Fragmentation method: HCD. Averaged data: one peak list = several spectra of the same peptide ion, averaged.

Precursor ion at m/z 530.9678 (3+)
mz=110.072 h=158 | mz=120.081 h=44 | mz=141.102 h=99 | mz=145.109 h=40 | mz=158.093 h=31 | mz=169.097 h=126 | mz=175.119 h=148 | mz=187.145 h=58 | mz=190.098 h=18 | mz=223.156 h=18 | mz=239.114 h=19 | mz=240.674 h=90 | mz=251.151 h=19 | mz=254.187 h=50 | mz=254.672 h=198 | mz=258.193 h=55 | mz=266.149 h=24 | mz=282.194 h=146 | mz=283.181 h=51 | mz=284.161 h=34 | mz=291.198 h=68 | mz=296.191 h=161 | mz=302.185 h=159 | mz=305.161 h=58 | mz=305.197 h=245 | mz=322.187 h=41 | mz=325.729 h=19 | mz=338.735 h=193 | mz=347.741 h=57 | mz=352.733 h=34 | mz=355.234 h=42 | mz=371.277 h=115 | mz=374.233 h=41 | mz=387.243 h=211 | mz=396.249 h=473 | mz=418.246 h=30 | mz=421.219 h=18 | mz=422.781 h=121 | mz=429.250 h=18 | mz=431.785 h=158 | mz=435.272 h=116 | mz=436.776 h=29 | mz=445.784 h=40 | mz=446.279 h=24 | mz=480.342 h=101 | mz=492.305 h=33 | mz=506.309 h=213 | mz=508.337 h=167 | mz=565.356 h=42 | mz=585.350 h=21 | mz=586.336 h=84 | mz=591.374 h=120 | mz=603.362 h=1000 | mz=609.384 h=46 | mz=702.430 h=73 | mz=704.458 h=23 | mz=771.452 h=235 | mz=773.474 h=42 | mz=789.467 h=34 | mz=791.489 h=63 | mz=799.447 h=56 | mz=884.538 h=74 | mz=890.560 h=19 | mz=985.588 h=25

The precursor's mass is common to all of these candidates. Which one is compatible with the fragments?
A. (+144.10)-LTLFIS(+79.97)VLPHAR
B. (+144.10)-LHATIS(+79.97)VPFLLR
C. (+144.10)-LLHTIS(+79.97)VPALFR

Answer: C, (+144.10)-LLHTIS(+79.97)VPALFR. Looking at matched b and y ions, we get 2 for A, 3 for B and 13 for C.

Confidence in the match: very strong
Peak identities: imm(H) 110.072, imm(F) 120.081, int PA-28 141.102, intact tag 145.109, y1-17 158.093, int PA 169.097, y1 175.119, int LH-28 223.156, int HT 239.114, int LH 251.151, b3^2 254.672, b1 258.193, b4-18^2 296.191, y5^2 302.185, y2-17 305.161, b4^2 305.197, y2 322.187, b5-18^2 352.733, b2 371.277, b6-98^2 396.249, y3-17 418.246, int PALF 429.250, y3 435.272, b7-98^2 445.784, b7-98^2+i 446.279, a3 480.342, y4 506.309, b3 508.337, y5-17 586.336, b4-18 591.374, y5 603.362, b4 609.384, y6 702.430, b5-18 704.458, y7-98 771.452, b6-98 791.489, y8-98 884.538, b7-98 890.560, y9-98 985.588